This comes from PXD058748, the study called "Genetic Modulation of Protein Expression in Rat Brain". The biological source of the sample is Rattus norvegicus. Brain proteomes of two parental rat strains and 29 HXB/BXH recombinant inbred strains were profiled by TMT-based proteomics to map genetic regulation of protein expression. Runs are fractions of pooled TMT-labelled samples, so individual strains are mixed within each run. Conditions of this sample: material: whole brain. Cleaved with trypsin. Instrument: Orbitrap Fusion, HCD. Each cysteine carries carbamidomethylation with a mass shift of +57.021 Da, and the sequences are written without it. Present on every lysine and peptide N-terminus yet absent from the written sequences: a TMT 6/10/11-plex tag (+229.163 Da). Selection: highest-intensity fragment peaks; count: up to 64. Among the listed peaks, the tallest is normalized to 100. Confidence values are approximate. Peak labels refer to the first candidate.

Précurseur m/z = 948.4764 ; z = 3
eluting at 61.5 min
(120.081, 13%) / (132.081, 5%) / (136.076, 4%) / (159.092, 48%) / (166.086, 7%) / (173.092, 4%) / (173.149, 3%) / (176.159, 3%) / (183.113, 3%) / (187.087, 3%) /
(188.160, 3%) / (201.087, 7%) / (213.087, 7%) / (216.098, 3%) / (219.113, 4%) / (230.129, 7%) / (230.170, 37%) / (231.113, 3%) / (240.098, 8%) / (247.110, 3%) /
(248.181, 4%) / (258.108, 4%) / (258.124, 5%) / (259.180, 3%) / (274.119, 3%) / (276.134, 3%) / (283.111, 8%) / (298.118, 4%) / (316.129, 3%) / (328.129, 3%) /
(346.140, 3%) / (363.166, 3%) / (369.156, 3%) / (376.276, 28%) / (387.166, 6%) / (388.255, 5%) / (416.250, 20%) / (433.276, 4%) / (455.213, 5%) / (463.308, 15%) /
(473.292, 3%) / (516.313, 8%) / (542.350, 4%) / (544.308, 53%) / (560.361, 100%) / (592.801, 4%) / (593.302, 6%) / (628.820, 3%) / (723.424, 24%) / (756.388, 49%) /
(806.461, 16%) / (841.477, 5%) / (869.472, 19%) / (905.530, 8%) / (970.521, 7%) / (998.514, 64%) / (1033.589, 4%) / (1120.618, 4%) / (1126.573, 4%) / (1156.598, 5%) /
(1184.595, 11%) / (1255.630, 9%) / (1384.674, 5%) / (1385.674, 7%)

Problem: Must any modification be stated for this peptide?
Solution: Yes, it has oxidation on M16.

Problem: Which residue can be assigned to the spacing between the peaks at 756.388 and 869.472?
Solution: Difference 113.084, in line with leucine or isoleucine (L/I) (residue mass 113.084).

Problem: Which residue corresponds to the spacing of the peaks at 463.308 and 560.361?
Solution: The gap is 97.053, which matches proline (P), residue mass 97.053.

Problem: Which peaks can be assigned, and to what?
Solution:
- y_3, 560.361
- b_6, 998.514
- b_2, 544.308
- b_4, 756.388
- imm. W, 159.092
- cleaved tag, 230.170
- y_1, 376.276
- y_4, 723.424
- b_1, 416.250
- b_5, 869.472
- y_5-CH4SO, 806.461
- y_2, 463.308
- imm. F, 120.081
- b_7, 1184.595
- b_8, 1255.630
- EQ-H2O internal, 240.098
- y_6-CH4SO, 905.530
- a_2, 516.313
- a_6, 970.521
- PD internal, 213.087
- b_9 isotope, 1385.674
- AE internal, 201.087
- WA-CO internal, 230.129
- EWA internal, 387.166
- a_1, 388.255
- WA internal, 258.124
- b_9, 1384.674
- a_7, 1156.598
- a_5, 841.477
- PDIE internal, 455.213
- AE-CO internal, 173.092
- y_9-CH4SO, 1120.618
- EQ internal, 258.108
- imm. Y, 136.076
- EW-H2O internal, 298.118
- y_8-CH4SO, 1033.589
- y_3-H2O, 542.350
- SGA internal, 216.098
- VM[+15.9949] internal, 247.110
- QF internal, 276.134
- EW internal, 316.129
- QFS internal, 363.166
- EWA-H2O internal, 369.156

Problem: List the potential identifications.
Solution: WQPDIEWAEQFSGAVM[+15.9949]YPSK
How sure: 0.99

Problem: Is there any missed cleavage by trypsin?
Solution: No site was missed.

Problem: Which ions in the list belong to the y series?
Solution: y1, y2, y3 and y4.

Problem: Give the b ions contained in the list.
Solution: b1, b2, b4, b5, b6, b7, b8 and b9.